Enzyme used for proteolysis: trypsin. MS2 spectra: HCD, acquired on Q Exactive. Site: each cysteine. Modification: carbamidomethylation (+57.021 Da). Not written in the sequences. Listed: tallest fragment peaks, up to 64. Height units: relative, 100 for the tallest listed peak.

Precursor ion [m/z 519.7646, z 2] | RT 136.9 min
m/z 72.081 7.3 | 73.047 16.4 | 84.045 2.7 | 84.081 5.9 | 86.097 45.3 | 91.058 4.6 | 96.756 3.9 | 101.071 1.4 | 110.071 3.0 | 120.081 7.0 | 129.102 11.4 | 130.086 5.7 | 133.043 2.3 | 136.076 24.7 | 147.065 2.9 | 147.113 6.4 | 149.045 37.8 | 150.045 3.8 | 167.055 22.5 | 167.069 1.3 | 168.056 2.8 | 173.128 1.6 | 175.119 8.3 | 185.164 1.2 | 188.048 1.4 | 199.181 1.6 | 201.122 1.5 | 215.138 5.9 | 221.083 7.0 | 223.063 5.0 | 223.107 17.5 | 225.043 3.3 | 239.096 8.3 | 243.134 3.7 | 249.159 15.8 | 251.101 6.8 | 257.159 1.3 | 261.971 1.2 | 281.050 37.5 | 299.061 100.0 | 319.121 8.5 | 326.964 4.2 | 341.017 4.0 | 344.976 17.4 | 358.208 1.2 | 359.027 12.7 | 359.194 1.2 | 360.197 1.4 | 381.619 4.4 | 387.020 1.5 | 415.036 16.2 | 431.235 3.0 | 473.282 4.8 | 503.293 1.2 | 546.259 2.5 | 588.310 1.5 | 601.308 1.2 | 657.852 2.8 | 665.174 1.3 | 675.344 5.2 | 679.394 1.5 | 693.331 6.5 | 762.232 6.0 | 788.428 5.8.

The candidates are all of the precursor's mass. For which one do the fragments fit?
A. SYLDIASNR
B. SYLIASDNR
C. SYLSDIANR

C

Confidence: secure, 99%
Peak labels:
  175.119 y1
  360.197 y3
  473.282 y4
  588.310 y5
  675.344 y6
  788.428 y7
  251.101 b2
  223.107 a2
  86.097 imm(L/I)
  136.076 imm(Y)